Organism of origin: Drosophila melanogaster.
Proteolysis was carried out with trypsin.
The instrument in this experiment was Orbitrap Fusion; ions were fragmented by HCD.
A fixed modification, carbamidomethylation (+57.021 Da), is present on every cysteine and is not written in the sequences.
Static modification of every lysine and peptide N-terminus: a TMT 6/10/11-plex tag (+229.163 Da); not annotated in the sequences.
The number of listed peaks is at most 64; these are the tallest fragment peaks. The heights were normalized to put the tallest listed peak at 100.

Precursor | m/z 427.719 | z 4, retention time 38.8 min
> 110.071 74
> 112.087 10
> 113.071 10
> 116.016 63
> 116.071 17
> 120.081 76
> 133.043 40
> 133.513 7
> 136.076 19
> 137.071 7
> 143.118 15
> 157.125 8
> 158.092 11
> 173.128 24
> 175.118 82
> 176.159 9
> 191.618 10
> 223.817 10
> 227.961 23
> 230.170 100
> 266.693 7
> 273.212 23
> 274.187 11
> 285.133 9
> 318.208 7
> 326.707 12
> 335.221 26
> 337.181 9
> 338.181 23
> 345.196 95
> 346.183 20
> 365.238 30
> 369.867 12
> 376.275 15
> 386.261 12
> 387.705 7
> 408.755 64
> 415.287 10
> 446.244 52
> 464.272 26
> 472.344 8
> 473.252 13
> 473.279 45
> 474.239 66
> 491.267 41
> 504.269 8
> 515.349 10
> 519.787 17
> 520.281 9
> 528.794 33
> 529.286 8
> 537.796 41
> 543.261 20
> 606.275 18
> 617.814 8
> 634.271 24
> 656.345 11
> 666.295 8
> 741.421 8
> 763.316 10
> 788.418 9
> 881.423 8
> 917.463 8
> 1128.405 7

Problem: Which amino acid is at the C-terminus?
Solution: Arginine, i.e. R.

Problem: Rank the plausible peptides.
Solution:
1) DECEEFHKR [0.99]

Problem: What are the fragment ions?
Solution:
175.12 → y1
266.69 → y2²⁺
335.22 → y3²⁺
223.82 → y3³⁺
408.76 → y4²⁺
473.28 → y5²⁺
537.80 → y6²⁺
617.81 → y7²⁺
345.20 → b1
474.24 → b2
634.27 → b3
763.32 → b4
158.09 → y1-NH3
515.35 → y2-NH3
326.71 → y3-NH3²⁺
464.27 → y5-H2O²⁺
528.79 → y6-H2O²⁺
529.29 → y6-NH3²⁺
446.24 → a2
606.28 → a3
285.13 → internal-FH
110.07 → H immonium
112.09 → R-NH3 immonium
120.08 → F immonium
133.04 → C(cam) immonium
230.17 → intact tag

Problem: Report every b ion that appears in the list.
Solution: b1, b2, b3 and b4.